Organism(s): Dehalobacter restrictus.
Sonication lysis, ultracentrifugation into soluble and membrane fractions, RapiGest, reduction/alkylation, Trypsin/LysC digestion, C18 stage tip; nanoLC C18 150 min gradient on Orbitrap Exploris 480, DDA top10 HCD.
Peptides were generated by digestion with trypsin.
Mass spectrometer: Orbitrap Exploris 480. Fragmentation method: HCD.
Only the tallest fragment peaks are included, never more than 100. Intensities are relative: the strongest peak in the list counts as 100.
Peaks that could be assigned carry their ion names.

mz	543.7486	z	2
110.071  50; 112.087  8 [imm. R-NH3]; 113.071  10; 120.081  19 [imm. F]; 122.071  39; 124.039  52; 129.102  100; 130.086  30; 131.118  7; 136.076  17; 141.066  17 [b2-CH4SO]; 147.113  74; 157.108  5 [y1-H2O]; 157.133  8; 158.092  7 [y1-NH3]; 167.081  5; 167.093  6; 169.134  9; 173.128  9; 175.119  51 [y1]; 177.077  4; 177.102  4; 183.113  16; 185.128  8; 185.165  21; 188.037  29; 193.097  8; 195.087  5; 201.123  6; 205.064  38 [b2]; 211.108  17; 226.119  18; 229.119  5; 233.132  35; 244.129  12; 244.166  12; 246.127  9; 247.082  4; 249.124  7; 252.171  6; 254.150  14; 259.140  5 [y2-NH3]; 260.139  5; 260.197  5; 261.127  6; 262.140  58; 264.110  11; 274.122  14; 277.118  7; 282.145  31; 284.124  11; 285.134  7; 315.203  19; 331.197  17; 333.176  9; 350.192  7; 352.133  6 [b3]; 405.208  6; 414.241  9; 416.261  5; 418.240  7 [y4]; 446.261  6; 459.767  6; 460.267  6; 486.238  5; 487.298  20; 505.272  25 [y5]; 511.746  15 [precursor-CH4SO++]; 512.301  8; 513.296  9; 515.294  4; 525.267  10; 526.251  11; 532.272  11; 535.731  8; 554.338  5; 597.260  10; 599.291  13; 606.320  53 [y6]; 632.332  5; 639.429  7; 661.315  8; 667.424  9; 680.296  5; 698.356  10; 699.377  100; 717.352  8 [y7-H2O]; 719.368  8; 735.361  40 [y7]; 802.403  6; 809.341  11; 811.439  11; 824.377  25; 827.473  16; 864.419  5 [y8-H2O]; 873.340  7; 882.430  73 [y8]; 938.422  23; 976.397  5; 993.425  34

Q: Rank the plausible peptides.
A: GM[Oxidation]FETSAATR 0.99